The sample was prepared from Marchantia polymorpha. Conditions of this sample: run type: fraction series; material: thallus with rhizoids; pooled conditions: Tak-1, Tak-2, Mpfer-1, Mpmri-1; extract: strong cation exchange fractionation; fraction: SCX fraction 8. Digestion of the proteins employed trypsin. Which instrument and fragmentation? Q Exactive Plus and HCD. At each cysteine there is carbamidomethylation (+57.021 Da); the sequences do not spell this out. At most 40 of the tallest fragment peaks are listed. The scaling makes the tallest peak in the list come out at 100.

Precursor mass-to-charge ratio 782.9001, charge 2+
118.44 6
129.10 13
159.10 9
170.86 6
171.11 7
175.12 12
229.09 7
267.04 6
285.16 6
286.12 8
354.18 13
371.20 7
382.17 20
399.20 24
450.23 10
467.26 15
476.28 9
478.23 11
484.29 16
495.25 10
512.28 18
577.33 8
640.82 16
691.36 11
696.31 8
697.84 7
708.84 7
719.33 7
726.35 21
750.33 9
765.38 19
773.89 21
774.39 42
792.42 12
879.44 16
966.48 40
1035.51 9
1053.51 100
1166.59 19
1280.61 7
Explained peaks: 129.10 y1-H2O, 171.11 b2, 229.09 internal NN, 285.16 b3, 371.20 a4, 382.17 b4-NH3, 399.20 b4, 476.28 y5, 484.29 a5, 495.25 b5-NH3, 512.28 b5, 577.33 y6, 640.82 y13++, 691.36 y7, 697.84 y14++, 726.35 y15++, 773.89 precursor-H2O++, 774.39 precursor-NH3++, 792.42 y8, 879.44 y9, 966.48 y10, 1035.51 y11-H2O, 1053.51 y11, 1166.59 y12
Top hit: LGNNLSSSTNTGSGKK (99%)
Chemical formula: C62H109N21O26
Theoretical neutral mass: 1563.7853 Da
Error: +0.2 ppm
Intensity explained: 75%
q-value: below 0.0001
Observed mass: 1563.786 Da
Residues the ladder does not order: G12-K16